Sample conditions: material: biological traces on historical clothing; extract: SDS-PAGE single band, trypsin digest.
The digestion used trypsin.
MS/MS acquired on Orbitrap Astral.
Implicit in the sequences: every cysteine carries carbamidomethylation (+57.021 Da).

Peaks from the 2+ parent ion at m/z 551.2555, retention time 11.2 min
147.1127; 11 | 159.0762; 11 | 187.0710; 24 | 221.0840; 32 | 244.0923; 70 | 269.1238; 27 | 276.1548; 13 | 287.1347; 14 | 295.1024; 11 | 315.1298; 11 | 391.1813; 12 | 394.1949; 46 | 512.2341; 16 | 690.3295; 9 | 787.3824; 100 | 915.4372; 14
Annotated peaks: 147.1127 y_1 +K, 276.1548 y_2 +E, 391.1813 y_3 +D, 690.3295 y_6 +AEV, 787.3824 y_7 +P, 394.1949 y_7(2+), 915.4372 y_9 +GA, 187.0710 b_2 +AD, 244.0923 b_3 +G, 315.1298 b_4 +A, 159.0762 a_2, 287.1347 a_4, 512.2341 internal-PAEVD
Candidate: ADGAPAEVDEK, probability 0.99
Mods: none | Molecular formula: C45H72N12O20 | Share of listed intensity explained: 83% | Bond coverage: 7 of 10 | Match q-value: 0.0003 | Stretches of unproven order: A1-D2, A6-V8